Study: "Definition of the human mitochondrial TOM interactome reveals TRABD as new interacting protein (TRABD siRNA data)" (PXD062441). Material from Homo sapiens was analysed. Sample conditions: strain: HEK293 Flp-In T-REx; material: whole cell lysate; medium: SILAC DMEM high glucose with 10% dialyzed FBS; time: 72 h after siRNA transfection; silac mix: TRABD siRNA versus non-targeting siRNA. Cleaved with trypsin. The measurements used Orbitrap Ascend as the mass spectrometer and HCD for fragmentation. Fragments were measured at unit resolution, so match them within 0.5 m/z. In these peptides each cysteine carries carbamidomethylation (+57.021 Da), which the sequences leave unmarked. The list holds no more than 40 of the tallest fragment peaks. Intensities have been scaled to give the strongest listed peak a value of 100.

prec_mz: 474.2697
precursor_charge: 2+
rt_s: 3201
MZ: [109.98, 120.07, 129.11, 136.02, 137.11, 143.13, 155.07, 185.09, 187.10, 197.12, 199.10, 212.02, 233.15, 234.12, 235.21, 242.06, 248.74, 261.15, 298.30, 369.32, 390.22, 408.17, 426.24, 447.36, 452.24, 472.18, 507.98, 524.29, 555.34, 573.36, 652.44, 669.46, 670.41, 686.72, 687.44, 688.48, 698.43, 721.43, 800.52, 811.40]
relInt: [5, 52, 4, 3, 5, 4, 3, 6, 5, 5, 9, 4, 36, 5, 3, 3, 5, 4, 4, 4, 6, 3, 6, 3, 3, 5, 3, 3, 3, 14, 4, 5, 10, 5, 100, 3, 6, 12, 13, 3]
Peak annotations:
| m/z | ion |
|---|---|
| 185.09 | y_1 |
| 298.30 | y_2 |
| 426.24 | y_3 |
| 573.36 | y_4 |
| 687.44 | y_5 |
| 800.52 | y_6 |
| 261.15 | b_2 |
| 555.34 | y_4-H2O |
| 670.41 | y_5-NH3 |
| 233.15 | a_2 |
| 688.48 | y_5 iso1 |
Best hit: FINFQLR(+10) (prob. 99%)
PTMs: a heavy SILAC label on R7
Formula: C39[13C]6H68N8[15N]4O10
Calculated monoisotopic mass: 946.5264 Da
Share of listed intensity explained: 53%
Bonds covered: 6 of 6
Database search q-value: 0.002
Observed mass: 946.525 Da
Order taken from the database: none